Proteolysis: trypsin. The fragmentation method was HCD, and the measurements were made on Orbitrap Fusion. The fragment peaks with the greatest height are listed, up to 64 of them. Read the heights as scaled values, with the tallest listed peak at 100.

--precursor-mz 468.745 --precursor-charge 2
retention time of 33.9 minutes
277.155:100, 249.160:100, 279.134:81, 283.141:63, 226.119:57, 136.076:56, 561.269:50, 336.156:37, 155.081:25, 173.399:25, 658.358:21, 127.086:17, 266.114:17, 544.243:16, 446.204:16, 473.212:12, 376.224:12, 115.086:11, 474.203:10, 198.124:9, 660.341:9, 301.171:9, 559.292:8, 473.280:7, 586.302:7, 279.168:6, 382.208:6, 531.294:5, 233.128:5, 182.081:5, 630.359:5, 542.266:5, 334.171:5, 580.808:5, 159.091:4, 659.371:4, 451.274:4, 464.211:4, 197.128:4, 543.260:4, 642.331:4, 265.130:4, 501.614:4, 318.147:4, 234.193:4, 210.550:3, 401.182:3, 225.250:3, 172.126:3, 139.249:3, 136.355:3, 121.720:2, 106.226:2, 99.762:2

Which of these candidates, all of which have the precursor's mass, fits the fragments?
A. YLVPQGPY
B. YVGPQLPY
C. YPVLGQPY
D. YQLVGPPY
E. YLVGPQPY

A.

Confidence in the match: confident
Fragment matches:
m/z 127.086: int(GP-28)
m/z 136.076: Imm-Y
m/z 155.081: int(GP)
m/z 182.081: y1
m/z 197.128: int(VP)
m/z 198.124: int(PQ-28)
m/z 226.119: int(PQ)
m/z 249.160: a2
m/z 277.155: b2
m/z 279.134: y2
m/z 283.141: int(PQG)
m/z 318.147: y3-18
m/z 336.156: y3
m/z 376.224: b3
m/z 382.208: int(VPQG)
m/z 446.204: y4-18
m/z 464.211: y4
m/z 473.280: b4
m/z 544.243: y5-17
m/z 561.269: y5
m/z 630.359: a6
m/z 658.358: b6
m/z 660.341: y6